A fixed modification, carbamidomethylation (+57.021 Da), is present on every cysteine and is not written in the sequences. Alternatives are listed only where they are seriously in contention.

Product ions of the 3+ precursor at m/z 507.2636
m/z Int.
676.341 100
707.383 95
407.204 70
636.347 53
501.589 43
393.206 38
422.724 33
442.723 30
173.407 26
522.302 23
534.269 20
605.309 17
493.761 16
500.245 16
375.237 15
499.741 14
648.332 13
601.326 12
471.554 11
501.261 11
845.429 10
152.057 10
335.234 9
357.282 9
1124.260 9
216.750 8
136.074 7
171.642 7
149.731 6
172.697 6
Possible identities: {"YRVDAAHANFVTR": "99%"}
Chemical formula: C67H102N22O19 | Error: -0.1 ppm | Bond coverage: 7 of 12 | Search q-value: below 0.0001 | Source protein: Guanosine-5'-triphosphate,3'-diphosphate pyrophosphatase (gppA, A0A0D8FYW8) | Location: 332-344 | Taxon: Ferrimicrobium acidiphilum
What each peak is: immonium Y 136.074, y3 375.237, b7(2+) 407.204, y7(2+) 422.724, b8(2+) 442.723, y9(2+) 493.761, b9(2+) 499.741, b9(2+) iso1 500.245, parent-H2O(3+) 501.261, parent-NH3(3+) 501.589, y4 522.302, b4 534.269, b5 605.309, y5 636.347, b6 676.341, y6 707.383

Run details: Sample source (organism): Ferrimicrobium acidiphilum DSM 19497. Sample conditions: strain: DSM 19497; material: cells. enzyme=trypsin. These are HCD spectra acquired on Orbitrap Fusion.